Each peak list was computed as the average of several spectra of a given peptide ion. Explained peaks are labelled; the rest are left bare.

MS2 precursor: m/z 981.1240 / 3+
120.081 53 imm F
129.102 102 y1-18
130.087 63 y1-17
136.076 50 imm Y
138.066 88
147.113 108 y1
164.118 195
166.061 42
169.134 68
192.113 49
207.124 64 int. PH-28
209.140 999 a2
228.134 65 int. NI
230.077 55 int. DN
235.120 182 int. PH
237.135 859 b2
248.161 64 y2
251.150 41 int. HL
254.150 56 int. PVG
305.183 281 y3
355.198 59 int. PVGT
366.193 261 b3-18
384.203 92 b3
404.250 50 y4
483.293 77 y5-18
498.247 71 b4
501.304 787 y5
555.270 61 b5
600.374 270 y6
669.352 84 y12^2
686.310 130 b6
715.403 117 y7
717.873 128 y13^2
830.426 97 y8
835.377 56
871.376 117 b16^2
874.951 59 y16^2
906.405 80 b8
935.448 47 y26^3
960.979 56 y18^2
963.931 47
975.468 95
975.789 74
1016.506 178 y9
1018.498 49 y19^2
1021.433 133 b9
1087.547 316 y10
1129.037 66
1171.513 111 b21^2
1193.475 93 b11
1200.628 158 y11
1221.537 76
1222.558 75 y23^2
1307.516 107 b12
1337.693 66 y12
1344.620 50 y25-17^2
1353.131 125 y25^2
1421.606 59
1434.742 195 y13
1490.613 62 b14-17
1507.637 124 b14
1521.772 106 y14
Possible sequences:
1) HVFNGMGYDGDNISPHLAWDDVPVGTK [99%]
Mods: none | Explained intensity: 89% | Bond coverage: 24 of 26

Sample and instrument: Biological source: Escherichia coli. Fragmentation method: HCD.